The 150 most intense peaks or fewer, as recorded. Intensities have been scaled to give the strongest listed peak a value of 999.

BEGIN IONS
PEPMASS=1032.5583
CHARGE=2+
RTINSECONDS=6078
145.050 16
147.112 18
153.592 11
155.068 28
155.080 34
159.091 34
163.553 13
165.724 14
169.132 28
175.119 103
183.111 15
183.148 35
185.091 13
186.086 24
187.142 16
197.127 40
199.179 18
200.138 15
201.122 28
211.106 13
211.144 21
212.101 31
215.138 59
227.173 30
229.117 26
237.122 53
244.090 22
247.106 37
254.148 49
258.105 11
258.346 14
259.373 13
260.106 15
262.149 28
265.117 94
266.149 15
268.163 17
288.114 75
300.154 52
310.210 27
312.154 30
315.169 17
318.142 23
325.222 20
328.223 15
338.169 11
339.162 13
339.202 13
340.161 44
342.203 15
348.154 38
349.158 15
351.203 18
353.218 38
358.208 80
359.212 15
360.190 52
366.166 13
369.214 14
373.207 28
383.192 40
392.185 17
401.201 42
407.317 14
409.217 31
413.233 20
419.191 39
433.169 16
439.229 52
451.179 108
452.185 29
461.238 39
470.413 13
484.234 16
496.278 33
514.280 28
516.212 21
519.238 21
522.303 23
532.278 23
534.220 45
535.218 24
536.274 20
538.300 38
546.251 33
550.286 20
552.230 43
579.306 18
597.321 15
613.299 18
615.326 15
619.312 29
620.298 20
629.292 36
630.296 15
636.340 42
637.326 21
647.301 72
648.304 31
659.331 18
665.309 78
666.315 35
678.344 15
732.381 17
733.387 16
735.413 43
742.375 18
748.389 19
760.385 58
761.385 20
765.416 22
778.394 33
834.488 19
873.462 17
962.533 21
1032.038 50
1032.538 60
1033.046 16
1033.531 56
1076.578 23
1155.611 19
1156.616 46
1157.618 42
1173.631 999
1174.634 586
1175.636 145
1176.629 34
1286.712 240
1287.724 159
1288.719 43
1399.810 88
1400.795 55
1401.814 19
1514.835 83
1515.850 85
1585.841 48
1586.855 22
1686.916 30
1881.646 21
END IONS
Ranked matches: {"LTYTADIIPNQVVNLFSR": 0.99}
Chemical formula: C94H150N24O28
Mass error: -1.5 ppm
Cleavages seen: 16 of 17
Species: Nitrospira moscoviensis
Precursor neutral mass: 2063.102 Da
Annotation:
175.119,y1 +R
262.149,y2 +S
409.217,y3 +F
522.303,y4 +L
636.340,y5 +N
735.413,y6 +V
834.488,y7 +V
962.533,y8 +Q
1076.578,y9 +N
1173.631,y10 +P
1286.712,y11 +I
1399.810,y12 +I
1514.835,y13 +D
1585.841,y14 +A
1686.916,y15 +T
215.138,b2 +LT
550.286,b5 +YTA
665.309,b6 +D
778.394,b7 +I
392.185,y3-NH3
619.312,y5-NH3
1155.611,y10-H2O
1156.616,y10-NH3
197.127,b2-H2O
360.190,b3-H2O
461.238,b4-H2O
532.278,b5-H2O
647.301,b6-H2O
760.385,b7-H2O
873.462,b8-H2O
187.142,a2
183.148,int IP-CO
199.179,int II-CO
201.122,int DI-CO
211.144,int IP
212.101,int PN
227.173,int II
229.117,int DI
237.122,int TY-CO
247.106,int TY-H2O
265.117,int TY
300.154,int ADI
340.161,int PNQ
342.203,int DII
348.154,int TYT-H2O
366.166,int TYT
401.201,int TADI
439.229,int PNQV
451.179,int YTAD
349.158,int TYT-H2O isotope
452.185,int YTAD isotope
648.304,b6-H2O isotope
666.315,b6 isotope
761.385,b7-H2O isotope
1157.618,y10-NH3 isotope
1174.634,y10 isotope
1175.636,y10 2nd isotope
1287.724,y11 isotope
1288.719,y11 2nd isotope
1515.850,y13 isotope
1586.855,y14 isotope

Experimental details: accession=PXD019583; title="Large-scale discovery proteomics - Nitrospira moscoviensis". Derived from Nitrospira moscoviensis. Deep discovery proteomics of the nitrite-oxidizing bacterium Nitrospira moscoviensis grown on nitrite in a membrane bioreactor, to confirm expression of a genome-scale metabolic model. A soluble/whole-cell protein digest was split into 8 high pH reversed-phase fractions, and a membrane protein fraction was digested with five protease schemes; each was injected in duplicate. Conditions of this sample: run type: fraction series; strain: M-1; genome: NZ_CP011801.1; material: cells; medium: NOB mineral salts medium with nitrite; setting: membrane bioreactor, steady state; extract: soluble protein fraction, high pH reversed-phase fractionated; fraction: high pH fraction 8. Protease for the digest: trypsin. Instrument: Q Exactive.